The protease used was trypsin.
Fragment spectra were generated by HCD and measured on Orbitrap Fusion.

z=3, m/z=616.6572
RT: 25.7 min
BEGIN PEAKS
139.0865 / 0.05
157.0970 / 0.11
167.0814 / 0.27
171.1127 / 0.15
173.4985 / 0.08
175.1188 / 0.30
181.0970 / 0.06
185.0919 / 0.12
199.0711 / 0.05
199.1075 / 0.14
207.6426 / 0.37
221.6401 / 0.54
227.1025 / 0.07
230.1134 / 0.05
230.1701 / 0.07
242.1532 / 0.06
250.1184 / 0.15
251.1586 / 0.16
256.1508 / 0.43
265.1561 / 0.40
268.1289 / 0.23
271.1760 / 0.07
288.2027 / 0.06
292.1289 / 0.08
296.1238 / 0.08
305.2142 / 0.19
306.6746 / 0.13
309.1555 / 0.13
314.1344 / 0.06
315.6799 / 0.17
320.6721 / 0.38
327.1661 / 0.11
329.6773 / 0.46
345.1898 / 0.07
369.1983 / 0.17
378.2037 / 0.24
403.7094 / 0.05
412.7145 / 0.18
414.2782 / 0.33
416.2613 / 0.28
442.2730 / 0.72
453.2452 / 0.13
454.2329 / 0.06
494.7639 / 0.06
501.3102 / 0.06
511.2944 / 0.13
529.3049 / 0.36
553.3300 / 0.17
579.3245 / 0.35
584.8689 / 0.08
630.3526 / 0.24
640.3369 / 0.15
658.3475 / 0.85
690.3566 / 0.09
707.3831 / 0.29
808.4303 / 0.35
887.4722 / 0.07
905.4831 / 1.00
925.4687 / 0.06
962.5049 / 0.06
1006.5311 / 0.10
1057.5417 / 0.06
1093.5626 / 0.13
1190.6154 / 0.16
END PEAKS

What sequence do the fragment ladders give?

The uncharged mass of the precursor at m/z 616.6572 (3+) is 1846.950 Da.

y series, read from the C-terminus, beginning at water plus a proton (19.018):
y1 175.1188: +156.1010 = R
y2 288.2027: +113.0839 = L/I
y ion 416.2613: +128.0586 = tentatively Q, or A + G, order unknown
y ion 579.3245: +163.0632 = Y
y ion 707.3831: +128.0586 = Q
y ion 808.4303: +101.0472 = T
y ion 905.4831: +97.0528 = P
y ion 1006.5311: +101.0480 = T
y ion 1093.5626: +87.0315 = S
y ion 1190.6154: +97.0528 = P
Delta (MH+ - last y): 657.34 = residues left unassigned

From the N-terminus, the b series, with one proton (1.007) as its origin:
b1 442.2730: +441.2657 = H with the terminal +304.21
b2 529.3049: +87.0319 = S
b3 658.3475: +129.0426 = E

So far the sequence reads [+304.2071]-HSEPSTPTQY(128.0586 Da)LR, with masses in place of the unread parts. Each L may be isoleucine.

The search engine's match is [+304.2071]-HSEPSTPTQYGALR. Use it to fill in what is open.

The gap of 128.0586 is GA, calculated 128.059.
Whole peptide: calculated 1846.950 Da, measured 1846.950.

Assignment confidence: 99%
Ions assigned: 905.48 [y8+], 658.35 [b3+], 442.27 [b1+], 221.64 [b1++], 329.68 [b3++], 256.15 [b2-H2O++], 265.16 [b2++], 320.67 [b3-H2O++], 529.30 [b2+], 808.43 [y7+], 579.32 [y5+], 414.28 [a1+], 175.12 [y1+], 707.38 [y6+], 416.26 [y4+], 167.08 [internal PS-H2O], 630.35 [a3+], 378.20 [b4++], 305.21 [cleaved tag], 412.71 [b5-H2O++], 369.20 [b4-H2O++], 1190.62 [y11+], 640.34 [b3-H2O+], 171.11 [internal TP-CO], 199.11 [internal TP], 511.29 [b2-H2O+], 309.16 [internal PTQ-H2O], 1093.56 [y10+], 453.25 [y8++], 185.09 [internal PS], 157.10 [internal PS-CO], 327.17 [internal PTQ], 1006.53 [y9+], 690.36 [y6-NH3+], 292.13 [internal QY], 296.12 [internal SEP-H2O], 227.10 [internal EP], 271.18 [y2-NH3+], 887.47 [y8-H2O+], 501.31 [a2+], 494.76 [y9-H2O++], 181.10 [internal TP-H2O], 314.13 [internal SEP], 288.20 [y2+], 925.47 [b6-H2O+], 230.11 [internal TQ]